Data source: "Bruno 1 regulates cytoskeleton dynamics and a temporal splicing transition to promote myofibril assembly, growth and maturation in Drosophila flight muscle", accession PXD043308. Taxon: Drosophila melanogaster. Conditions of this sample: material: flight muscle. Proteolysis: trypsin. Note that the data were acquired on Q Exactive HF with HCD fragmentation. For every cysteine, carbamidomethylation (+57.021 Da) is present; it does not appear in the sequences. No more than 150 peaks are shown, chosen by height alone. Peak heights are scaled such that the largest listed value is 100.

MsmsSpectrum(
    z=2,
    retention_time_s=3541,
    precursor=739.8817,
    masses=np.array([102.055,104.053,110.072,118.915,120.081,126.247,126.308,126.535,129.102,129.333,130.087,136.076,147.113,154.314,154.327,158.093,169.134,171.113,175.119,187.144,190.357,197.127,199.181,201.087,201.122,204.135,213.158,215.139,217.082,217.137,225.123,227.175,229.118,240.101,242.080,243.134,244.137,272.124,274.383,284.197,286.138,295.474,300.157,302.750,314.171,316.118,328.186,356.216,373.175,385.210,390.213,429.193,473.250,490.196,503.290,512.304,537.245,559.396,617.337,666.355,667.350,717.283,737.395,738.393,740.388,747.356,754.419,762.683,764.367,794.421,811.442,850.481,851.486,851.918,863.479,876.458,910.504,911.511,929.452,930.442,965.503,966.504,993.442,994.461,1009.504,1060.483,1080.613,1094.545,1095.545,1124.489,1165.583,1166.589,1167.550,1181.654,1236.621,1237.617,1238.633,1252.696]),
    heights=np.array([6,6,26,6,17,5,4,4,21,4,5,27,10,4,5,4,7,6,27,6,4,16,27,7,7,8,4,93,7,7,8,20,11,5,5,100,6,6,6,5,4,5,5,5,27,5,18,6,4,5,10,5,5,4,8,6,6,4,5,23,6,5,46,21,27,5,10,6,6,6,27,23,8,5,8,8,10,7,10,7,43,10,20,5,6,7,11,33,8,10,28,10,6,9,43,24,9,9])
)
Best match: IEAAEDIAYQLSR, 0.99
Mods: none | Elemental formula: C64H103N17O23 | Calculated monoisotopic mass: 1477.7413 Da | Matched intensity: 53% | Species: Drosophila melanogaster | Measured neutral mass: 1477.749 Da | Stretches of unproven order: I1-E2, Q10-S12
Peaks accounted for:
102.055  imm E
136.076  imm Y
158.093  y1-NH3
175.119  y1
201.087  EA internal
201.122  LS internal
215.139  a2
225.123  b2-H2O
229.118  DI internal
243.134  b2
244.137  b2 iso1
272.124  EAA internal
300.157  DIA internal
314.171  b3
385.210  b4
503.290  y4
666.355  y5
737.395  y6
738.393  y6 iso1
850.481  y7
851.486  y7 iso1
965.503  y8
966.504  y8 iso1
1094.545  y9
1095.545  y9 iso1
1165.583  y10
1166.589  y10 iso1
1236.621  y11
1237.617  y11 iso1